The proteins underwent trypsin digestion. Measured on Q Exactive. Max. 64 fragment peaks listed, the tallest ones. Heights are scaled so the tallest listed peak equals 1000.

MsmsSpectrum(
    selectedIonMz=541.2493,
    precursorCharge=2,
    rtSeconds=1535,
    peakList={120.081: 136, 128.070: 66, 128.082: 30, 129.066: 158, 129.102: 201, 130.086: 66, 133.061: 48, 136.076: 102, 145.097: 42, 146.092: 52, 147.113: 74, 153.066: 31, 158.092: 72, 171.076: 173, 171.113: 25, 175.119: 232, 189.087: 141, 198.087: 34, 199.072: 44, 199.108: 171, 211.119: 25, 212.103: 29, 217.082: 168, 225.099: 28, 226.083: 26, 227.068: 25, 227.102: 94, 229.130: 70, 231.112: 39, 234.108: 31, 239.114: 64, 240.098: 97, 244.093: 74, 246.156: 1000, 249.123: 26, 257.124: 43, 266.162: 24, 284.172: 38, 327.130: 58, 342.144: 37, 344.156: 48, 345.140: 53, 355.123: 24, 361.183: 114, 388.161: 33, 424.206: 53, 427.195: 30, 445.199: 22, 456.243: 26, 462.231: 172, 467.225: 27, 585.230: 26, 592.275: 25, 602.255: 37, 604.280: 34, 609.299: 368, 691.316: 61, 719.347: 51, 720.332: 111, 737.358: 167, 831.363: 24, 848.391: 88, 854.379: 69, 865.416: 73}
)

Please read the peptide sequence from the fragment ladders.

The precursor sits at m/z 541.2493 with charge 2+, so the neutral mass is 1080.484 Da.

y ladder (C-terminus first), start = water + proton (19.018):
y1 175.119: +156.101 = R
y2 246.156: +71.037 = A
y3 361.183: +115.027 = D
y4 462.231: +101.048 = T
y5 609.299: +147.068 = F
y6 737.358: +128.059 = Q
y7 865.416: +128.058 = Q
Delta (MH+ - last y): 216.08 = a gap consistent with D + T, or E + S

From the N-terminus, the b series, with one proton (1.007) as its origin:
b2 217.082: +216.075 = a gap consistent with D + T, or E + S
b3 345.140: +128.058 = Q

So far the sequence reads {216.075}QQFTDAR, with masses in place of the unread parts.

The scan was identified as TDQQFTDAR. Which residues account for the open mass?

216.075 = TD (calculated 216.075)
Total: 1080.484 Da calculated, 1080.484 Da from the precursor.

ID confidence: near certain, 99%
Annotated peaks:
120.081 F immonium
158.092 y1-NH3
175.119 y1
189.087 a2
199.072 b2-H2O
217.082 b2
229.130 y2-NH3
231.112 int(FT-H2O)
244.093 int(DQ)
246.156 y2
249.123 int(FT)
257.124 int(QQ)
327.130 b3-H2O
344.156 y3-NH3
345.140 b3
361.183 y3
424.206 y7-H2O++
462.231 y4
592.275 y5-NH3
602.255 b5-H2O
609.299 y5
719.347 y6-H2O
720.332 y6-NH3
737.358 y6
848.391 y7-NH3
865.416 y7